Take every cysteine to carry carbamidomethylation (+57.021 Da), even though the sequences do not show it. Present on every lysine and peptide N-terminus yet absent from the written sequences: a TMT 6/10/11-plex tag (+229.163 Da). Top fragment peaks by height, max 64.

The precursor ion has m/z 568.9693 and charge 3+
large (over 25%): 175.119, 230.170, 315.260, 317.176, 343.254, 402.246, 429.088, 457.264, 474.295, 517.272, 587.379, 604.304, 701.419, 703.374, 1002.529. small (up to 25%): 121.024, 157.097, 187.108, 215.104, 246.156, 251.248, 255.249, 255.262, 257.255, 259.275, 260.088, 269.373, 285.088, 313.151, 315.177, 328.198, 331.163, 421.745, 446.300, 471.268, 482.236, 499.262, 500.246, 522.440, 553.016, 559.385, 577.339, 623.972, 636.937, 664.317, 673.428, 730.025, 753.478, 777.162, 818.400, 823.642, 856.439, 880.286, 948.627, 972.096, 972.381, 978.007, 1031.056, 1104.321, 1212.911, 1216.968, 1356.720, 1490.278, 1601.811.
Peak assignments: 175.119 is y(1) +R, 246.156 is y(2) +A, 402.246 is y(4) +GV, 517.272 is y(5) +N(+0.98), 604.304 is y(6) +S, 703.374 is y(7) +V, 818.400 is y(8) +D, 343.254 is b(1) +L, 474.295 is b(2) +M, 587.379 is b(3) +L, 701.419 is b(4) +N, 1002.529 is b(6) +WD, 328.198 is y(3)-NH3, 500.246 is y(5)-NH3, 315.260 is a(1), 446.300 is a(2), 559.385 is a(3), 673.428 is a(4), 157.097 is GV internal, 187.108 is VS internal, 215.104 is DV internal, 260.088 is SN(+0.98)G internal, 230.170 is tag ion
Plausible peptides:
1. LMLNWDVSN(+0.98)GVAR (confidence 99%)
Mods: deamidation on N9
Mass error: -0.4 ppm
Explained intensity: 59%
Cleavages seen: 11 of 12
From protein: Urocanate hydratase (A0A3Q2CGQ3)
Location: 620-632
Organism: Cyprinodon variegatus
Precursor neutral mass: 1703.886 Da

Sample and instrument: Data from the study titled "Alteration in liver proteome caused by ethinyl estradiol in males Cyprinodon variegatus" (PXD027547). The sample originates from Cyprinodon variegatus. Sample conditions: run type: fraction series; material: liver; sex: male; TMT mix: 5 ethinyl estradiol 100 ng/L pools and 5 solvent control (DMSO) pools; time: 7 days exposure. Digestion protease: trypsin. Acquisition instrument: LTQ Orbitrap Elite.